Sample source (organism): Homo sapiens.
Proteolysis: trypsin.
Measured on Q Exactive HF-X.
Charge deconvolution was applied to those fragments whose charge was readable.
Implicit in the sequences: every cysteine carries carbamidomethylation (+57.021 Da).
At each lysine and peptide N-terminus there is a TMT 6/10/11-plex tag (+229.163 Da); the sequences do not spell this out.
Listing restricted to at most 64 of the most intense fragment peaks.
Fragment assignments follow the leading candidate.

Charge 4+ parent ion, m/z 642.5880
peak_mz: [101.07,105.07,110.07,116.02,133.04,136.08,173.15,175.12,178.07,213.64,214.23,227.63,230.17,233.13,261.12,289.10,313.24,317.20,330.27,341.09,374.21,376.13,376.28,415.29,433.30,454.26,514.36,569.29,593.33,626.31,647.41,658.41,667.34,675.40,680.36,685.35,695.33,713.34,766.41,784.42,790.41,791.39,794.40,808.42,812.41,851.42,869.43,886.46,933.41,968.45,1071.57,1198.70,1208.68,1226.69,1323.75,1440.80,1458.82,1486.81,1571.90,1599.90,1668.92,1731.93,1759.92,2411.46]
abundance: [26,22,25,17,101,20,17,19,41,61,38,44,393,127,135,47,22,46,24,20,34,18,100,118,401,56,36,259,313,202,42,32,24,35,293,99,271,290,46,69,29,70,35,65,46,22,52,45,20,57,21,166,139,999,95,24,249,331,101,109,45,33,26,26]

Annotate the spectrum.
376.28 y1; 433.30 y2; 593.33 y3; 680.36 y4; 808.42 y5; 968.45 y6; 317.20 b1; 454.26 b2; 227.63 b2 2+; 569.29 b3; 626.31 b4; 713.34 b5; 812.41 b6; 869.43 b7; 1226.69 b8; 1323.75 b9; 1486.81 b10; 1599.90 b11; 1759.92 b12; 415.29 y2-H2O; 790.41 y5-H2O; 791.39 y5-NH3; 695.33 b5-H2O; 794.40 b6-H2O; 851.42 b7-H2O; 1208.68 b8-H2O; 685.35 a5; 784.42 a6; 1198.70 a8; 1458.82 a10; 1571.90 a11; 1731.93 a12; 233.13 int. PY-CO; 261.12 int. PY; 289.10 int. CQ; 374.21 int. PYI; 376.13 int. CQS; 514.36 int. VGK; 675.40 int. GKPY; 101.07 imm Q; 110.07 imm H; 133.04 imm C(cam); 136.08 imm Y; 230.17 whole tag

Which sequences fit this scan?
SHDGSVGKPYICQSCGK
Confidence: confident

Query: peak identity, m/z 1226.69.
m/z 1226.69, ion b8, the first 8 residues (SHDGSVGK), charge 1+.

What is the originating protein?
POZ-, AT hook-, and zinc finger-containing protein 1 (PATZ1, Q9HBE1), residues 404 to 420.